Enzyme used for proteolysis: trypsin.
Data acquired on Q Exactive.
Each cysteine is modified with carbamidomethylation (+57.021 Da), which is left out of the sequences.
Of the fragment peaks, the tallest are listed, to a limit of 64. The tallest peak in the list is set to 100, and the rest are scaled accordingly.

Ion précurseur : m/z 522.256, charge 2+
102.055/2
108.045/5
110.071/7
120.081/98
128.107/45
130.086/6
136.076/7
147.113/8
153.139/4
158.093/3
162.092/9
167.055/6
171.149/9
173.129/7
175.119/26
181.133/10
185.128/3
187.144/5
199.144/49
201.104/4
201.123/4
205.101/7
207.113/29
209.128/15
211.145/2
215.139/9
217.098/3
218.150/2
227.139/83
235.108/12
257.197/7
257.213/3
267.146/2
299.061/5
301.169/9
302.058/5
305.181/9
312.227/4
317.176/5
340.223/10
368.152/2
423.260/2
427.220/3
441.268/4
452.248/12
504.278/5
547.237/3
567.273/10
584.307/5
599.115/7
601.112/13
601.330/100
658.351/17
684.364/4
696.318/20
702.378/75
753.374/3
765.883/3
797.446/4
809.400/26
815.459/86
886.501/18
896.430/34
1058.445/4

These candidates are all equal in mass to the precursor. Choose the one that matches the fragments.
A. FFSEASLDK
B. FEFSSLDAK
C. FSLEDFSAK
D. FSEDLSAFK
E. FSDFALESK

C, namely FSLEDFSAK.

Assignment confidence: 0.99
Peaks accounted for:
147.113	y1
218.150	y2
305.181	y3
452.248	y4
567.273	y5
696.318	y6
809.400	y7
896.430	y8
235.108	b2
130.086	y1-17
201.123	y2-17
217.098	b2-18
207.113	a2
102.055	imm(E)
120.081	imm(F)